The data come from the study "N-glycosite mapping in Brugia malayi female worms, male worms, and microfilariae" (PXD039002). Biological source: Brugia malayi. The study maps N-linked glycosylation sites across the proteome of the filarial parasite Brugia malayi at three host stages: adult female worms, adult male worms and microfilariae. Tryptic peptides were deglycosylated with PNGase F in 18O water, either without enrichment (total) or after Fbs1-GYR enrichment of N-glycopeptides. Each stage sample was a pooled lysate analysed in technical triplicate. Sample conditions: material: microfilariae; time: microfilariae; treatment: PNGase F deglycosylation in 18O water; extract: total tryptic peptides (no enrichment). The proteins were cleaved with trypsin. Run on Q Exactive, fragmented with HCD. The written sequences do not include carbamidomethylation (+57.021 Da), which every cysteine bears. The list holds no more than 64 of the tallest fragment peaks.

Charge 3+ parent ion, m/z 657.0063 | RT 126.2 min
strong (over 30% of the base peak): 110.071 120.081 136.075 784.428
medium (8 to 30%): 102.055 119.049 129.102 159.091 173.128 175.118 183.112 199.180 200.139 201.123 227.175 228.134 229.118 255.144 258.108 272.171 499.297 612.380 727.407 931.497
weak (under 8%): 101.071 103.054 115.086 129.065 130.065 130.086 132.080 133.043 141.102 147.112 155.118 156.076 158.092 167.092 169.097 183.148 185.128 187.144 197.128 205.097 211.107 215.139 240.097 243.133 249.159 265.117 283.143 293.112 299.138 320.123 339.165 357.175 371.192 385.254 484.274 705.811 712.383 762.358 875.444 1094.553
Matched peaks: 175.12: y1 +R | 272.17: y2 +P | 385.25: y3 +L | 499.30: y4 +N | 612.38: y5 +I | 727.41: y6 +D | 784.43: y7 +G | 931.50: y8 +F | 1094.55: y9 +Y | 227.18: b2 +II | 484.27: b4 +EQ | 712.38: b6 +VE | 875.44: b7 +Y | 158.09: y1-NH3 | 255.14: y2-NH3 | 199.18: a2 | 200.14: QV-CO internal | 201.12: VE-CO internal | 205.10: FG internal | 211.11: VE-H2O internal | 215.14: IE-CO internal | 228.13: QV internal | 229.12: VE internal | 240.10: EQ-H2O internal | 243.13: IE internal | 258.11: EQ internal | 265.12: EY-CO internal | 293.11: EY internal | 320.12: FGD internal | 339.17: EQV-H2O internal | 357.18: EQV internal | 371.19: IEQ internal | 101.07: imm. Q | 102.06: imm. E | 120.08: imm. F | 136.08: imm. Y
Best candidate: IIEQVEYYFGDINLPR
Probability: 99%
Mods: none
Molecular formula: C92H137N21O27
Theoretical neutral mass: 1967.9993 Da
Error: -1.1 ppm
Bonds covered: 12 of 15
Protein match: Bm2762, isoform a (bma-ssb-1, A0A0K0J7C2)
Location: 66-81
Protein's organism: Brugia malayi
Measured neutral mass: 1967.997 Da
Order not shown by the fragments: E3-Q4, V5-E6